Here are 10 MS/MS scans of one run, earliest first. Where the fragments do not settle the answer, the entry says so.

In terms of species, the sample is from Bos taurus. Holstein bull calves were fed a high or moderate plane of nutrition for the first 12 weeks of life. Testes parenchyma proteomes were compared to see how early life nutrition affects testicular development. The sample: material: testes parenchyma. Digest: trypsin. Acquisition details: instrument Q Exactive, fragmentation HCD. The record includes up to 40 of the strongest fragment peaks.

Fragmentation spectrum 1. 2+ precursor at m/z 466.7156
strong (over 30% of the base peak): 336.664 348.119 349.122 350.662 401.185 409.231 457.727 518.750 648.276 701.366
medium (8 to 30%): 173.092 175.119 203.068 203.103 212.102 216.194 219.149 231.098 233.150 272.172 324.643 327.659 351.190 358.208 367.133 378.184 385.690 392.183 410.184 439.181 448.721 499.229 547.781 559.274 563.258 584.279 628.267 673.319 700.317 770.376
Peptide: unknown

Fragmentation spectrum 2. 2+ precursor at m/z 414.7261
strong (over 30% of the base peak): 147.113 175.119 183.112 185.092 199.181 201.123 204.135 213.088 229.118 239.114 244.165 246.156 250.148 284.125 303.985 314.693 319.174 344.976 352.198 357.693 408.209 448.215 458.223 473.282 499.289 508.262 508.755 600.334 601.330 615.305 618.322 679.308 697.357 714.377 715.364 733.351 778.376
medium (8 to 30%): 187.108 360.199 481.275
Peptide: IDTPGTPK - 85%; or something else - 15%
Elemental formula: C36H61N9O13 | Bonds covered: 5 of 7 | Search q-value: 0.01 | Taxon: Bos taurus | Residues whose order the peaks leave open: P4-T6
Annotated peaks: y7 = 715.364 | y5 = 499.289 | b2 = 229.118 | y1 = 147.113 | a2 = 201.123 | y2 = 244.165 | y7-H2O = 697.357 | y6 = 600.334 | y5++ = 250.148 | y5-H2O = 481.275

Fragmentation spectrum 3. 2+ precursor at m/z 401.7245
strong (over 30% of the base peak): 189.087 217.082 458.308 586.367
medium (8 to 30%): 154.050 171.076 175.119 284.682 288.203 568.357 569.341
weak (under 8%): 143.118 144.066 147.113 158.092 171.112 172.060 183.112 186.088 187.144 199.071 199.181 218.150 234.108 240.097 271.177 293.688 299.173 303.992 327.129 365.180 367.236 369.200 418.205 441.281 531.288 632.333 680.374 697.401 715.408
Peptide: SEQGLLR - 80%; or something else - 20%
Annotated peaks: y5 = 586.367 | y4 = 458.308 | a2 = 189.087 | b2 = 217.082 | y5-NH3 = 569.341 | y1 = 175.119 | y2 = 288.203 | y2-NH3 = 271.177 | int(GL-CO) = 143.118 | y6-H2O = 697.401 | int(QGL) = 299.173 | y6 = 715.408 | y5++ = 293.688 | y1-NH3 = 158.092 | b3-H2O = 327.129 | b2-H2O = 199.071 | y4-NH3 = 441.281 | int(QG) = 186.088 | int(GL) = 171.112

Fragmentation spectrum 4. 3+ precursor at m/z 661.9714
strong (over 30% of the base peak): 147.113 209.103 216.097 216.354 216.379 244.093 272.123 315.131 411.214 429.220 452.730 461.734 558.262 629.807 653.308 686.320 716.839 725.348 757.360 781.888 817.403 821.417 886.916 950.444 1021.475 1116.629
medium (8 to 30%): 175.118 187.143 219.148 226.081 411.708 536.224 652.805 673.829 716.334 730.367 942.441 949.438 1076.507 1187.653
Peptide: DFWSLVHHPEMTAEER - 40%; or something else - 60%
Annotated peaks: y12-NH3++ M+1 = 716.839 | b6-H2O = 730.367 | y1 = 175.118 | b4 = 536.224 | y12-NH3++ = 716.334

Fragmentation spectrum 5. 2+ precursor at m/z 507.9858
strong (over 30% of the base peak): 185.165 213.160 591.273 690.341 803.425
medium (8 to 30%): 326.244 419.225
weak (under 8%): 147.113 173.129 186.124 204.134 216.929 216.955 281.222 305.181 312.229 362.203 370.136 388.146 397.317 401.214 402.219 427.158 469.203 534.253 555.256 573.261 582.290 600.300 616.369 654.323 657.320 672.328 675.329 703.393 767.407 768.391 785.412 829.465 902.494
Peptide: none found

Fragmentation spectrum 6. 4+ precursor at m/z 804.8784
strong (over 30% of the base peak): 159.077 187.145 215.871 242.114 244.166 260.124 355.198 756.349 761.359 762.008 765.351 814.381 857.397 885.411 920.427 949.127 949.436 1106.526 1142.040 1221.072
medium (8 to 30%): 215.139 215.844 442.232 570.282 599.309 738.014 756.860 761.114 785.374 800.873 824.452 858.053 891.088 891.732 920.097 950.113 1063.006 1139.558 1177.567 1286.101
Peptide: SATLSSTESAASEVQEEAKGNGEEPKPEEPK - 60%; or something else - 40%
Annotated peaks: b3 = 260.124 | b3-H2O = 242.114 | b4-H2O = 355.198 | y2 = 244.166 | y21+++ = 761.359 | b2 = 159.077 | y10 = 1139.558 | y7 = 824.452 | b5-H2O = 442.232 | y10++ = 570.282 | y5 = 599.309

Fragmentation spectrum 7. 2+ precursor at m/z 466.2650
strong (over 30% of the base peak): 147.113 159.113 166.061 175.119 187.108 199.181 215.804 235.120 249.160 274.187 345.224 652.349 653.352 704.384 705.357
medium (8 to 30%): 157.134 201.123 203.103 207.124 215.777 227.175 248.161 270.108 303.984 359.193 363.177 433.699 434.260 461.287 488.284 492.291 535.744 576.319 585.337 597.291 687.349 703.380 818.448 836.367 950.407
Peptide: ILEDKSAR - 55%; or IELDKSAR - 10%; or something else - 35%
Annotated peaks (first sequence): a2 = 199.181 | y6 = 705.357 | y1 = 175.119 | y7 = 818.448 | b2 = 227.175 | y4 = 461.287 | y6-H2O = 687.349 | y5 = 576.319

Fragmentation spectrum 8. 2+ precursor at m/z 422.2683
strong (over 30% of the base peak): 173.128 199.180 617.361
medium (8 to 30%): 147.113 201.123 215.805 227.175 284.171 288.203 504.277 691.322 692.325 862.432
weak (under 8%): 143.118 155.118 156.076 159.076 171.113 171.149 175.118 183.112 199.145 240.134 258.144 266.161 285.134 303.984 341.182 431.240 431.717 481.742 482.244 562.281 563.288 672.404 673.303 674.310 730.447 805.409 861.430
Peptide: LIISELR - 85%; or something else - 15%
Elemental formula: C38H70N10O11 | Bonds covered: 5 of 6 | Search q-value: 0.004 | Taxon: Bos taurus | Residues whose order the peaks leave open: S4-E5
Annotated peaks: y5 = 617.361 | a2 = 199.180 | y4 = 504.277 | b2 = 227.175 | y2 = 288.203 | y6 = 730.447 | y1 = 175.118
Looks chimeric with: TVVTGIEMFHK, 3+, precursor 421.23. Ions: y1 = 147.113 | b2 = 201.123 | y2 = 284.171 | y3 = 431.240 | y4 = 562.281 | y5 = 691.322 | y7 = 861.430

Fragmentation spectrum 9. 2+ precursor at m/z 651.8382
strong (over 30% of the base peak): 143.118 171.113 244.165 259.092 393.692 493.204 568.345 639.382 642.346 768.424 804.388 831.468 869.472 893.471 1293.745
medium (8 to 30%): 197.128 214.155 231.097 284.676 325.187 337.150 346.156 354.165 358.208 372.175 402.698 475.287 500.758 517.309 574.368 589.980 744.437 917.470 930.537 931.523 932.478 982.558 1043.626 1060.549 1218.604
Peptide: WAIADAQSAIEK - 55%; or something else - 45%
Annotated peaks: y9 = 932.478
Looks chimeric with: EELVSNLGTIAR, 2+, precursor 651.36. Ions: b2 = 259.092 | b3 = 372.175 | y5 = 517.309 | y7 = 744.437 | y8 = 831.468 | y9 = 930.537 | y10 = 1043.626

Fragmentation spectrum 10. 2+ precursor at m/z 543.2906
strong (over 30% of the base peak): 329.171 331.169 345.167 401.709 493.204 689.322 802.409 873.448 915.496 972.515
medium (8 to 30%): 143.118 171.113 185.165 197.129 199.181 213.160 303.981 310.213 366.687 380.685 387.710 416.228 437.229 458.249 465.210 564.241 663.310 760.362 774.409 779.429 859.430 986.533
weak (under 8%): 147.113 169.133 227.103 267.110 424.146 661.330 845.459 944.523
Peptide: none found